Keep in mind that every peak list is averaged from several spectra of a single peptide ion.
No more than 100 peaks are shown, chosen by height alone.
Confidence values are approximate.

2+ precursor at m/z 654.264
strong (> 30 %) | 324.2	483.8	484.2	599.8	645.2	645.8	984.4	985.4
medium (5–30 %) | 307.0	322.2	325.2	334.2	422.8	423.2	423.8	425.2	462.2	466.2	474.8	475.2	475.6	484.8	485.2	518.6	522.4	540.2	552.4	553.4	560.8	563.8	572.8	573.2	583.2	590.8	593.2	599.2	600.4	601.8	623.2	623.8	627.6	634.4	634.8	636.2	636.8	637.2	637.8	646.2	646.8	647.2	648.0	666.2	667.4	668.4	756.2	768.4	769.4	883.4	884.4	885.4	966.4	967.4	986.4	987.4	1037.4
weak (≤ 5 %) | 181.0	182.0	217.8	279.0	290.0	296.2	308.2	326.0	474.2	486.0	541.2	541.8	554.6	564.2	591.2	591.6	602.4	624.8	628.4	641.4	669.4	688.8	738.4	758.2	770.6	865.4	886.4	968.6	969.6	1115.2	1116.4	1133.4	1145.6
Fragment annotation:
- 322.2: y2 +FR
- 423.2: y3 +T
- 552.4: y4 +E
- 667.4: y5 +D
- 768.4: y6 +T
- 883.4: y7 +D
- 984.4: y8 +T
- 572.8: y9²⁺ +C(+57.02)
- 324.2: b2 +YC(+57.02)
- 425.2: b3 +T
- 540.2: b4 +D
- 641.4: b5 +T
- 756.2: b6 +D
- 986.4: b8 +ET
- 1133.4: b9 +F
- 865.4: y7-H2O
- 966.4: y8-H2O
- 483.8: y8-H2O²⁺
- 623.2: b5-H2O
- 296.2: a2
- 645.2: parent-H2O²⁺
- 553.4: y4 isotope
- 769.4: y6 isotope
- 884.4: y7 isotope
- 985.4: y8 isotope
- 987.4: b8 isotope
Interpretation: YC(+57.02)TDTDETFR
Probability correct: 0.99
Modifications: carbamidomethylation on C2 | Elemental formula: C54H78N14O22S | Bond coverage: 9 of 9

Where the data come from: Species of origin: Danio rerio. Which fragmentation method? CID. MS2 resolution: low (0.5 m/z tolerance).